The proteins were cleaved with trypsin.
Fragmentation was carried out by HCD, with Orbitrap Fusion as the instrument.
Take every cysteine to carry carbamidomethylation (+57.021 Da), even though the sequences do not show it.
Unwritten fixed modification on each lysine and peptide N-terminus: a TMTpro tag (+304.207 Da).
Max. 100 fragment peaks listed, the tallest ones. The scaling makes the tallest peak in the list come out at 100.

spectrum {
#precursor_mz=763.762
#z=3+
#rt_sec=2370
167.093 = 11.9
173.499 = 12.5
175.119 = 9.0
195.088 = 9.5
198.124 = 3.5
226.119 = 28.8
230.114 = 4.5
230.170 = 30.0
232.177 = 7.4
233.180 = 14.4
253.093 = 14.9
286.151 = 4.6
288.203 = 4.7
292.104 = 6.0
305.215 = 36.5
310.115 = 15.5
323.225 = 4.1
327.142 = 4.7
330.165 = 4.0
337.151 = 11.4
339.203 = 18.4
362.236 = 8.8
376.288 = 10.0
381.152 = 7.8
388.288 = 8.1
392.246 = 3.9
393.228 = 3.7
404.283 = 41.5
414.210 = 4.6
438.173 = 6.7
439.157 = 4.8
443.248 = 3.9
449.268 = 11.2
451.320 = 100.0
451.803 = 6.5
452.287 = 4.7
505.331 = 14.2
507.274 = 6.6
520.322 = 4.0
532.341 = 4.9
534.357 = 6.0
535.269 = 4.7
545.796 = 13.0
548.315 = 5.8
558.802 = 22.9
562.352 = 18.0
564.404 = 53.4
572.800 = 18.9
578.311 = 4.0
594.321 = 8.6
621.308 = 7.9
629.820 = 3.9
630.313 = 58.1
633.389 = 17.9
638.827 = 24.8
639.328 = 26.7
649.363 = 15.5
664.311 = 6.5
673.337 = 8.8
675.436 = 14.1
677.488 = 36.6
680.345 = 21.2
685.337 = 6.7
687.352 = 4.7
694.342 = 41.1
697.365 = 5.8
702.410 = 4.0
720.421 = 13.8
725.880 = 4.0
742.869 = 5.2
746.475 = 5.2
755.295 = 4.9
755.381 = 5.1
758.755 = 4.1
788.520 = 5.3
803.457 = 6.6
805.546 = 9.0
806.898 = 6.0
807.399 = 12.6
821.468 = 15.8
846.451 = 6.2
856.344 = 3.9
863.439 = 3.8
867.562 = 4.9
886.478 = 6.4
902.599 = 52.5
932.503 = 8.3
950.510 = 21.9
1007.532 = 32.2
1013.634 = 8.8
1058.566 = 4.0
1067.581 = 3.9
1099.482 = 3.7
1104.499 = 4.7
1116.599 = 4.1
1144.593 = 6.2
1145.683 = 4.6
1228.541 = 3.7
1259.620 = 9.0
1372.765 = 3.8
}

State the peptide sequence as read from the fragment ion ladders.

At charge 3+, a precursor m/z of 763.762 gives a neutral mass of 2288.264 Da.

We read the y series from the C-terminus, starting from water plus a proton (19.018):
y1 451.320: +432.302 = K(+304.21)
y2 564.404: +113.084 = L/I
y3 677.488: +113.084 = L/I
y4 805.546: +128.058 = Q
y5 902.599: +97.053 = P
y7 1145.683: +243.084 = maybe D + Q, or E + N, or G + W; order not shown
Last y ion to MH+: 1143.59 = residues left unassigned

Start at 1.007 (a proton) and follow the b series from the N-terminus:
b1 404.283: +403.276 = V with the terminal +304.21
b2 505.331: +101.048 = T
b3 633.389: +128.058 = Q
b4 720.421: +87.032 = S
b5 821.468: +101.047 = T
b6 950.510: +129.042 = E
b7 1007.532: +57.022 = G
b8 1144.593: +137.061 = H
b9 1259.620: +115.027 = D

Across the two ladders, b 1259.620 to the complement of y 902.599: 128.06 = Q

VTQSTEGHDQPQLIK is the matched peptide, and its calculated mass is 2288.262 Da. Caveat: nothing in these steps tells L from I.

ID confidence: 0.99
Fragment assignments: y1 +K = 451.320, y2 +I = 564.404, y3 +L = 677.488, y4 +Q = 805.546, y5 +P = 902.599, y5^2+ = 451.803, y7 +DQ = 1145.683, b1 +V = 404.283, b2 +T = 505.331, b3 +Q = 633.389, b4 +S = 720.421, b5 +T = 821.468, b6 +E = 950.510, b7 +G = 1007.532, b8 +H = 1144.593, b8^2+ = 572.800, b9 +D = 1259.620, b9^2+ = 630.313, b10^2+ +Q = 694.342, b11^2+ +P = 742.869, b12^2+ +Q = 806.898, b13^2+ +L = 863.439, y4-NH3 = 788.520, y6-NH3 = 1013.634, b4-H2O = 702.410, b5-H2O = 803.457, b6-H2O = 932.503, b9-H2O^2+ = 621.308, b10-H2O^2+ = 685.337, a1 = 376.288, a8 = 1116.599, int(GH-CO) = 167.093, int(GH) = 195.088, int(QP-CO) = 198.124, int(QP) = 226.119, int(TQ) = 230.114, int(HD) = 253.093, int(GHD) = 310.115, int(PQL) = 339.203, int(HDQ) = 381.152, int(GHDQ) = 438.173, int(EGHD) = 439.157, int(PQLI) = 452.287, whole tag = 305.215